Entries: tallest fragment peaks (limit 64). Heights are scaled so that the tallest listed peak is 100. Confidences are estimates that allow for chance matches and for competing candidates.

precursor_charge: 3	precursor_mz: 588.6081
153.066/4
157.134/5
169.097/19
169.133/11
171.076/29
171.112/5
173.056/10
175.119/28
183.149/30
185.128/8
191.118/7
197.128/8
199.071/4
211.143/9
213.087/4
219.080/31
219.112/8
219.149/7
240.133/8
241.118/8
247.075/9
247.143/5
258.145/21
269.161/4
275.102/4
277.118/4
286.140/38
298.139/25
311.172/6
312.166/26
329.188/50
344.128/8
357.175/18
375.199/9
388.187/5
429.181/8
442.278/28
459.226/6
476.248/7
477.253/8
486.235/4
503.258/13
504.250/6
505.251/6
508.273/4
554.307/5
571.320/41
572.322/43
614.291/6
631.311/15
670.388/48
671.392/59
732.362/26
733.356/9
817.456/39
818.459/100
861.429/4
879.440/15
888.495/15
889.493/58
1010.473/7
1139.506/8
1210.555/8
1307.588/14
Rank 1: DMPIPAEMFTQQAER, probability 99%
PTMs: none
Chemical formula: C75H118N20O25S2
Intensity explained: 19%
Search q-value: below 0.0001
Protein's organism: Cupriavidus metallidurans
Stretches of unproven order: D1-M2, A13-E14
Peak identities: 219.080 -> a2+, 175.119 -> y1+, 732.362 -> y6+, 879.440 -> y7+, 631.311 -> y5+, 1307.588 -> y11+, 503.258 -> y4+, 247.075 -> b2+, 375.199 -> y3+, 1139.506 -> y9+, 344.128 -> b3+, 1210.555 -> y10+, 1010.473 -> y8+, 614.291 -> y5-NH3+, 486.235 -> y4-NH3+, 861.429 -> y7-H2O+

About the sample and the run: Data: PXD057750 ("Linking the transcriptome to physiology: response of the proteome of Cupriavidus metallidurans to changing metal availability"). Material from Cupriavidus metallidurans CH34 was analysed. Ultrasonication, ultracentrifugation into soluble and membrane fractions, SP3 digestion with trypsin/Lys-C, C18 cleanup; 180 min nanoLC gradient, Orbitrap Exploris 480 with FAIMS, label-free. Recorded for this sample: medium: Tris-buffered mineral salt medium with sodium gluconate. Protease used: trypsin. Setup: Orbitrap Exploris 480, HCD.